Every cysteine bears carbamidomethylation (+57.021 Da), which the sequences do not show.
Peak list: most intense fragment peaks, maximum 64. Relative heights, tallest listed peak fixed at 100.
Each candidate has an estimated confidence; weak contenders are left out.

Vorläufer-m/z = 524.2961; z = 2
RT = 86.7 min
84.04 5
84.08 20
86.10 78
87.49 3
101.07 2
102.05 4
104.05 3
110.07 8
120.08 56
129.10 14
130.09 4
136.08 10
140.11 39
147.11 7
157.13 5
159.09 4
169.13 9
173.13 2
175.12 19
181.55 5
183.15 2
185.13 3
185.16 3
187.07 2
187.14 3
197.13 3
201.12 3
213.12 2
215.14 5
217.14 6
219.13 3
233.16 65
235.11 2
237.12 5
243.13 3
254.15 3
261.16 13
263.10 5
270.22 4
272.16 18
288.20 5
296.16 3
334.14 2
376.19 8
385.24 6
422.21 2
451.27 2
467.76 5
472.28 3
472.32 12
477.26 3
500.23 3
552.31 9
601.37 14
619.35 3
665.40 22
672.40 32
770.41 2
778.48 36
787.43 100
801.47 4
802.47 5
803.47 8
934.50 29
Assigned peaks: 175.12 (y1 +R), 288.20 (y2 +I), 472.32 (y3 +K[+56.0262]), 601.37 (y4 +E), 672.40 (y5 +A), 787.43 (y6 +D), 934.50 (y7 +F), 261.16 (b2 +LF), 376.19 (b3 +D), 770.41 (y6-NH3), 233.16 (a2), 187.07 (int(DA)), 235.11 (int(FD-CO)), 263.10 (int(FD)), 334.14 (int(FDA)), 500.23 (int(DAEK[+56.0262])), 84.04 (imm. E-H2O), 86.10 (imm. L/I), 102.05 (imm. E), 120.08 (imm. F)
Putative peptide: LFDAEK[+56.0262]IR
Confidence: 90%
Modified residues: propionylation on K6; Chemical formula: C48H78N12O14; Monoisotopic mass: 1046.5760 Da; Precursor mass error: +1.5 ppm; Matched intensity: 59%; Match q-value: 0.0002; From protein: Transcription elongation factor SPT5 (SUPT5H, O00267); Position in protein: 339-346; Species: Homo sapiens; Observed mass: 1046.578 Da; Stretches of unproven order: none

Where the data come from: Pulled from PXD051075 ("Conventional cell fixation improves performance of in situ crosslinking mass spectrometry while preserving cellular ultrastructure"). The study covers Escherichia coli and Homo sapiens. Sample details: strain: A549; material: cells; treatment: 4% formaldehyde fixation; dose: 1 mM labeling reagent; time: 30 min labeling; medium: Ham's F-12K with 10% FBS. The proteins had been digested by trypsin. The instrument was Orbitrap Eclipse, and the fragmentation method was HCD.